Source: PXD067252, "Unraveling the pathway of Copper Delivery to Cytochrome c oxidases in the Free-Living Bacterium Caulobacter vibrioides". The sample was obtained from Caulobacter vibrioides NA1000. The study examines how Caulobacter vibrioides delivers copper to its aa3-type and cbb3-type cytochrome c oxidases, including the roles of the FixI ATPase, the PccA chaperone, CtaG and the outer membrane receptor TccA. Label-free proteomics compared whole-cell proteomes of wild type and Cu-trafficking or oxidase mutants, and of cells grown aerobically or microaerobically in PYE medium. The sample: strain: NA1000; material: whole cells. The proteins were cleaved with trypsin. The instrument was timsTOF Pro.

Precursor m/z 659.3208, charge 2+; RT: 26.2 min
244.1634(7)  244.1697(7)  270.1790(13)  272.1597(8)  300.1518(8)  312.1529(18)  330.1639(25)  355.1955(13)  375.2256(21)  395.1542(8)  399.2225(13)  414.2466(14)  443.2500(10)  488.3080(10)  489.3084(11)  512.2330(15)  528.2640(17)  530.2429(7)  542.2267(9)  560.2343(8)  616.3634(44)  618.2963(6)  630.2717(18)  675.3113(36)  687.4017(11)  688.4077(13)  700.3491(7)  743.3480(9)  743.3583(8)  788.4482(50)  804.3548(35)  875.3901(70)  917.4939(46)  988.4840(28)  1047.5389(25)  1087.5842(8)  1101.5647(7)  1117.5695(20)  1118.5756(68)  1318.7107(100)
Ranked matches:
* LSEIAEGMDQPK - 99%
Modified residues: none; Error: -0.9 ppm; Explained intensity: 30%; Protein match: Orphan antitoxin ParD2 (parD2, Q9A9D4); Organism: Caulobacter vibrioides; Neutral mass: 1316.627 Da
Annotation:
y2	244.1634
b3-H2O	312.1529
b3	330.1639
y3-NH3	355.1955
b4	443.2500
y5	618.2963
y6	675.3113
b7	700.3491
y7	804.3548
y8	875.3901
y9	988.4840
Probably co-isolated: VVAEETAGAIVEK/2 at m/z 658.36, with b3 270.1790, y3 375.2256, b4 399.2225, y4 488.3080, b5 528.2640, y6 616.3634, y7 687.4017, y8 788.4482, y9 917.4939, y11 1117.5695